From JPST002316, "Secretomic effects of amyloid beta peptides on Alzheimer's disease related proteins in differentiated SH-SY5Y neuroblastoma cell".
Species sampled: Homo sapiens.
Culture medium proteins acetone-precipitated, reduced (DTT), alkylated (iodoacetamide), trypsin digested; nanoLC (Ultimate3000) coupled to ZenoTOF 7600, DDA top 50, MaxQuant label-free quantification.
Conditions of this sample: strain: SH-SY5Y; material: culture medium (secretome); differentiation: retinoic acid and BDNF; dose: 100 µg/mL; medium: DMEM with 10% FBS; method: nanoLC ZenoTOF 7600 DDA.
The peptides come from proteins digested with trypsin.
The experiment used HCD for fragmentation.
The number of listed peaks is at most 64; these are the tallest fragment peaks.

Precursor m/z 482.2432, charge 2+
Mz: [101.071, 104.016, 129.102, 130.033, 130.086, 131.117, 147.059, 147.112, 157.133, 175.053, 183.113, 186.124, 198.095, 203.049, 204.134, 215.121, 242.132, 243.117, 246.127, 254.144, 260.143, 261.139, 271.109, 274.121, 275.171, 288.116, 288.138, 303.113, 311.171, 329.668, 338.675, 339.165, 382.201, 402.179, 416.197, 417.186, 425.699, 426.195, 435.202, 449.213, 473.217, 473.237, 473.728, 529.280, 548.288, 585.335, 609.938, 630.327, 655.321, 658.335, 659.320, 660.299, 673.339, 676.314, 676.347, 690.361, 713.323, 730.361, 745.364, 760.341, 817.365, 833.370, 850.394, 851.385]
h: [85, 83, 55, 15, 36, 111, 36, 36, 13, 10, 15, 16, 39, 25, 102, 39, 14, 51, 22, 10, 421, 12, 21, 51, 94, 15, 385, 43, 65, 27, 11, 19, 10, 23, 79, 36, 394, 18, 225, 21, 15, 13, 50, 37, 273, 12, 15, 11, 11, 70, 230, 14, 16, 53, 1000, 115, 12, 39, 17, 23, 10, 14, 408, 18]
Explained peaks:
  676.347 y6
  260.143 a2
  850.394 y7
  425.699 y7 2+
  288.138 b2
  548.288 y5
  659.320 y6-NH3
  435.202 y4
  204.134 y2
  275.171 y3
  101.071 imm Q
  416.197 b3
  129.102 y1-H2O
  274.121 internal LC[+57.0215]
  473.728 prec-NH3 2+
  303.113 internal C[+71.0371]Q
  529.280 b4
  417.186 y7-NH3 2+
  130.086 y1-NH3
  147.112 y1
  402.179 internal QLC[+57.0215]
  760.341 b6
  246.127 internal LC[+57.0215]-CO
  186.124 y2-H2O
  473.217 internal QLC[+57.0215]A
  833.370 y7-NH3
  473.237 prec-H2O 2+
  338.675 y6 2+
  817.365 b7
Peptide call: LC[+71.0371]QLC[+57.0215]AGK
Certainty: probable, 90%
Next best: none found
Molecular formula: C39H70N12O12S2
Calculated mass: 962.4678 Da
Precursor mass error: +4.2 ppm
Cleavages seen: 7 of 7
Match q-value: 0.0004
Precursor neutral mass: 962.472 Da